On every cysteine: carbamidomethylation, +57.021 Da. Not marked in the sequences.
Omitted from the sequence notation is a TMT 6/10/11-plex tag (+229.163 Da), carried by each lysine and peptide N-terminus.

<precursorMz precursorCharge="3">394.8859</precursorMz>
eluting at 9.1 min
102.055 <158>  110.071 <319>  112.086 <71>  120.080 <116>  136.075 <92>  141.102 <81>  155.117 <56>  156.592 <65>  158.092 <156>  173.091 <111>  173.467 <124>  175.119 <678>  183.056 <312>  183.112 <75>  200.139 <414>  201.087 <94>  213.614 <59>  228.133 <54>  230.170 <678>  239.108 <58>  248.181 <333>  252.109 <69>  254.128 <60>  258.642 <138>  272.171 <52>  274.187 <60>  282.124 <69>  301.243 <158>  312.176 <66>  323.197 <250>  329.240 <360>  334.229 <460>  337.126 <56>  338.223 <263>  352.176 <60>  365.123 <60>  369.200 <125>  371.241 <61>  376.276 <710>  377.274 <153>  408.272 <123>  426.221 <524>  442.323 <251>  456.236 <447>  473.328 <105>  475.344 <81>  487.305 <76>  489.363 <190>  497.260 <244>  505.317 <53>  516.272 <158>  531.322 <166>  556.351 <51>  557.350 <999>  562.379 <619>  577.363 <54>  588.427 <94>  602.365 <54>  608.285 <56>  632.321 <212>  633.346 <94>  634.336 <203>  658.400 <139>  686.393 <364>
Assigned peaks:
175.119	y1 +R
312.176	y2 +H
156.592	y2++
369.200	y3 +G
426.221	y4 +G
213.614	y4++
497.260	y5 +A
329.240	b1 +V
442.323	b2 +L
557.350	b3 +D
686.393	b4 +E
158.092	y1-NH3
352.176	y3-NH3
608.285	y6-H2O
301.243	a1
658.400	a4
252.109	GGH internal
102.055	imm E
110.071	imm H
112.086	imm R-NH3
230.170	tag ion
Peptide candidates:
1. VLDEAGGHR	firm
Mods: only the fixed ones; Elemental formula: C47[13C]4H84N15[15N]O16; Theoretical neutral mass: 1181.6356 Da; Backbone bonds with an ion: 8 of 8; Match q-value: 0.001; Organism: Chlamydomonas reinhardtii

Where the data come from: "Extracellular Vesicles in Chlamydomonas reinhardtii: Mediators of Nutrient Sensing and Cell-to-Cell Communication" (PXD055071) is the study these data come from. Sample origin: Chlamydomonas reinhardtii. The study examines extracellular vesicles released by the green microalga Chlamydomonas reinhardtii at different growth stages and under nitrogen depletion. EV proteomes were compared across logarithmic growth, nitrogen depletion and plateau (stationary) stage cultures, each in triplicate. Conditions of this sample: material: extracellular vesicles from culture medium. The protease here was trypsin. Mass spectrometer: Orbitrap Fusion. Fragmentation method: HCD.